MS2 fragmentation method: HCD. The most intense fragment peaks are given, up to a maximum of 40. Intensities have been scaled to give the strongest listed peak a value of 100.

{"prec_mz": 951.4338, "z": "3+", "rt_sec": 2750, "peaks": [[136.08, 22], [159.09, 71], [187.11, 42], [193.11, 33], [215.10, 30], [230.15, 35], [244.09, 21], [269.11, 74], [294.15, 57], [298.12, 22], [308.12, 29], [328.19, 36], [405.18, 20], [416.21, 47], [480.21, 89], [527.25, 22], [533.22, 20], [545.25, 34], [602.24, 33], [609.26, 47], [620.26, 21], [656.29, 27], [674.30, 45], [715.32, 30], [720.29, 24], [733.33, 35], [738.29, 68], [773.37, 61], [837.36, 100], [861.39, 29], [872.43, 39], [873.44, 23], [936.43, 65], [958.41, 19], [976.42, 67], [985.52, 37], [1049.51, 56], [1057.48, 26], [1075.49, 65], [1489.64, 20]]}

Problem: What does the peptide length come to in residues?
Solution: Residue count: 25.

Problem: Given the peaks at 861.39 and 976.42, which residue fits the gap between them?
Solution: Observed 115.03, residue mass 115.03, matched to aspartate (D).

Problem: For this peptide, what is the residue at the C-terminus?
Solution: K, that is, lysine.

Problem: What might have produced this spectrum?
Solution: HMTYSLQDVGGDANWQLVVEEGEM[+15.9949]K 99%

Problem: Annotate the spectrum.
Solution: y7 = 837.36, y4 = 480.21, b2 = 269.11, imm W = 159.09, y6 = 738.29, b8 = 976.42, b9 = 1075.49, y8 = 936.43, y7-CH4SO = 773.37, y2 = 294.15, y9 = 1049.51, y4-CH4SO = 416.21, y5 = 609.26, y6-CH4SO = 674.30, internal-DV-CO = 187.11, y9-CH4SO = 985.52, internal-VVE = 328.19, y2-CH4SO = 230.15, b6 = 733.33, y5-CH4SO = 545.25, b5-H2O = 602.24, internal-DV = 215.10, b6-H2O = 715.32, b7 = 861.39, b9-H2O = 1057.48, y6-H2O = 720.29, imm Y = 136.08, b5 = 620.26, internal-QD = 244.09, b4 = 533.22, b14 = 1489.64, y3-H2O = 405.18, b8-H2O = 958.41

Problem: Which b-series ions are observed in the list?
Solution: b2, b4, b5, b6, b7, b8, b9 and b14.

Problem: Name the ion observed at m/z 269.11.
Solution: m/z 269.11: b2, the first 2 residues (HM), charge 1+.

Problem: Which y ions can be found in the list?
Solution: y2, y4, y5, y6, y7, y8 and y9.

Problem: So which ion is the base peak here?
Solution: The ion y7 accounts for m/z 837.36: the last 7 residues (VEEGEMK), charge 1+.